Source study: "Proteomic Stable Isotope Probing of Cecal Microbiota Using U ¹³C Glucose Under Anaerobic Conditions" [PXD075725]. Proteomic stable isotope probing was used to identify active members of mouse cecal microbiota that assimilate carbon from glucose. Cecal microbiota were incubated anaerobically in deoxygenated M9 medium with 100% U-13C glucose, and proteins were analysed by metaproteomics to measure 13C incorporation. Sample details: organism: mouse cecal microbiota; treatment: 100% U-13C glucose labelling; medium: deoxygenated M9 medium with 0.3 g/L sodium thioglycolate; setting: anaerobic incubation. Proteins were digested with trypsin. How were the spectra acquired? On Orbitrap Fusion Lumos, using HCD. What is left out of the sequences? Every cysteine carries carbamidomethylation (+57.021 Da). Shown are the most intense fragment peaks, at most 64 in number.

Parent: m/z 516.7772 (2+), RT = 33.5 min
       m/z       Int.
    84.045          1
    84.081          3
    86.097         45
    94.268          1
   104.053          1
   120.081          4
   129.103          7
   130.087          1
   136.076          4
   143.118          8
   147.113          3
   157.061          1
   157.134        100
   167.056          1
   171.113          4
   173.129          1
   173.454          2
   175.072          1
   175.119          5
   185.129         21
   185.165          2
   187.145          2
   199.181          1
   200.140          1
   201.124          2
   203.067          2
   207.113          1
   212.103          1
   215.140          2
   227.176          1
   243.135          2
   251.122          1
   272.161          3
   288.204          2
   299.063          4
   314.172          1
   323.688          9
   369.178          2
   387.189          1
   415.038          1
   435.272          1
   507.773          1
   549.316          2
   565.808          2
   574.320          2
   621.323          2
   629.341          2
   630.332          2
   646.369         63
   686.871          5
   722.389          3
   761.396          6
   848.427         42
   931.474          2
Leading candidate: AISDPNFLR
Probability: 0.99
Formula: C46H73N13O14
Monoisotopic mass: 1031.5400 Da
Precursor mass error: -0.1 ppm
Order not fixed by the main ion series: A1-I2
Fragment matches: 86.10: imm L/I; 120.08: imm F; 157.13: a2; 173.13: int. IS-28; 175.07: int. SD-28; 175.12: y1; 185.13: b2; 201.12: int. IS; 203.07: int. SD; 212.10: int. PN; 272.16: b3; 288.20: y2; 323.69: y5^2; 369.18: b4-18; 387.19: b4; 435.27: y3; 507.77: precursor-18^2; 549.32: y4; 629.34: y5-17; 646.37: y5; 761.40: y6; 848.43: y7